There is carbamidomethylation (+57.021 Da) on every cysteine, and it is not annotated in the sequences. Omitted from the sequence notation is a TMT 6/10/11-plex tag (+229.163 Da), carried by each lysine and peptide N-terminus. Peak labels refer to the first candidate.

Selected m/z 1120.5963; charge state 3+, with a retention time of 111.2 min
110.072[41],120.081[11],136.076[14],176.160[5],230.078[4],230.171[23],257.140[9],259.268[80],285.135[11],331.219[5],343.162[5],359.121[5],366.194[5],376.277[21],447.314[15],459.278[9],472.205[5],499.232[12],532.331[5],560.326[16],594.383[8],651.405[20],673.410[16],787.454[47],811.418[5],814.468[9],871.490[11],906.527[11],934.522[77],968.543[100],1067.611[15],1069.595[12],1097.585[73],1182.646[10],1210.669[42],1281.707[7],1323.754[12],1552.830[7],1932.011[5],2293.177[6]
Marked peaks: 376.28: y1, 447.31: y2, 594.38: y3, 651.41: y4, 814.47: y5, 871.49: y6, 968.54: y7, 1067.61: y8, 1182.65: y9, 1281.71: y10, 331.22: b1, 459.28: b2, 560.33: b3, 673.41: b4, 787.45: b5, 934.52: b6, 1097.59: b7, 1210.67: b8, 1323.75: b9, 1552.83: b11, 1932.01: b14, 2293.18: b17, 532.33: a3, 906.53: a6, 1069.60: a7, 230.08: int ND, 257.14: int HF-CO, 285.14: int HF, 343.16: int IND, 359.12: int NDE, 472.21: int INDE, 499.23: int HFVD, 110.07: H immonium, 120.08: F immonium, 136.08: Y immonium, 230.17: cleaved tag
Match: TQTLNFYIINDELHFVDVPGYGFAK
Estimated probability: 99%
Modifications: only the fixed ones
Molecular formula: C153[13C]8H237N33[15N]2O43
Calculated monoisotopic mass: 3358.7644 Da
Error: +0.8 ppm
Bond coverage: 21 of 24
Protein: Probable GTP-binding protein EngB (engB, P38424)
Residues: 59-83
Species: Bacillus subtilis
Neutral mass: 3358.767 Da

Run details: The sample was taken from Bacillus subtilis PY79. Sample conditions: strain: PY79; material: mature spores; extract: high pH reversed-phase peptide fraction; fraction: 6. Peptides were generated by digestion with trypsin. The peptides were measured on Orbitrap Fusion.